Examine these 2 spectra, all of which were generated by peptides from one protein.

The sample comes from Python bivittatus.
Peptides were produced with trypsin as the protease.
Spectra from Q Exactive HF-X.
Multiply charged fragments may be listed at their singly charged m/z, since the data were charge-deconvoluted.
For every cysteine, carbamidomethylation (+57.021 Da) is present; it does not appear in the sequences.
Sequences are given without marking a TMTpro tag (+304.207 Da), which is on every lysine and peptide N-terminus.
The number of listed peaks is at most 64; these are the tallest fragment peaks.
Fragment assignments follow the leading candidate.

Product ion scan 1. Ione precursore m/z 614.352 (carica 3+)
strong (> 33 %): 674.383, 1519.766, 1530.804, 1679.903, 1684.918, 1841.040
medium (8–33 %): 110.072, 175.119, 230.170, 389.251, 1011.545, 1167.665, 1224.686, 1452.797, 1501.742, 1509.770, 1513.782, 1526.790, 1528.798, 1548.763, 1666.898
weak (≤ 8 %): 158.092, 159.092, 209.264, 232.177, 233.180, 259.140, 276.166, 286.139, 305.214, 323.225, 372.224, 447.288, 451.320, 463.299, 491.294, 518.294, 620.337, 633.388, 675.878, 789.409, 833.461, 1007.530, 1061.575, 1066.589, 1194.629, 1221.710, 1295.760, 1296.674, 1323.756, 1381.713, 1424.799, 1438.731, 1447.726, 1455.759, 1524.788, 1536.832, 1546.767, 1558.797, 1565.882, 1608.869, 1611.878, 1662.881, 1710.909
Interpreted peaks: 175.119 [y1 +R]; 276.166 [y2 +T]; 389.251 [y3 +L]; 518.294 [y4 +E]; 674.383 [y6 +GV]; 789.409 [y7 +D]; 1221.710 [y8 +K]; 675.878 [y9++ +E]; 491.294 [b1 +W]; 620.337 [b2 +E]; 1167.665 [b4 +KD]; 1224.686 [b5 +G]; 1323.756 [b6 +V]; 1452.797 [b7 +E]; 1565.882 [b8 +L]; 158.092 [y1-NH3]; 259.140 [y2-NH3]; 372.224 [y3-NH3]; 463.299 [a1]; 1295.760 [a6]; 1424.799 [a7]; 1841.040 [precursor]; 286.139 [GVE internal]; 159.092 [imm W]; 305.214 [intact tag]
Proposed peptides:
1. WEKDGVELTR - 99%

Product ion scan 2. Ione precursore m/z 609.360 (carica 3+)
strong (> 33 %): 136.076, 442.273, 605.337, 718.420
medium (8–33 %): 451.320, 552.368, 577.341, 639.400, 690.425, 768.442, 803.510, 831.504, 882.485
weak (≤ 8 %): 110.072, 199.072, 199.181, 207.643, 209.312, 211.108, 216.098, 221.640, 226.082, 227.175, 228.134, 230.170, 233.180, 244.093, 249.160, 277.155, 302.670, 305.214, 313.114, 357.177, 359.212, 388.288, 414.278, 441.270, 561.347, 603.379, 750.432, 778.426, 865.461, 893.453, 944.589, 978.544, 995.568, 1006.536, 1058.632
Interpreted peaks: 451.320 [y1 +K]; 552.368 [y2 +T]; 639.400 [y3 +S]; 768.442 [y4 +E]; 882.485 [y5 +N]; 995.568 [y6 +I]; 442.273 [b1 +H]; 221.640 [b1++]; 605.337 [b2 +Y]; 718.420 [b3 +L]; 831.504 [b4 +I]; 944.589 [b5 +I]; 1058.632 [b6 +N]; 750.432 [y4-H2O]; 865.461 [y5-NH3]; 978.544 [y6-NH3]; 414.278 [a1]; 577.341 [a2]; 690.425 [a3]; 803.510 [a4]; 199.181 [LI-CO internal]; 216.098 [NE-CO internal]; 226.082 [NE-H2O internal]; 227.175 [LI internal]; 228.134 [IN internal]; 244.093 [NE internal]; 249.160 [YL-CO internal]; 277.155 [YL internal]; 357.177 [INE internal]; 110.072 [imm H]; 136.076 [imm Y]; 305.214 [intact tag]
Proposed peptides:
1. HYLIINESTK - 99%

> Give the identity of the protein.
Myosin-binding protein C, cardiac-type-like (LOC103067958, A0A9F2R9T7).

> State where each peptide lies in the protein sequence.
WEKDGVELTR (494-503), HYLIINESTK (518-527).

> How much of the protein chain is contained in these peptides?
Covered: 20 of 673 residues = 3%.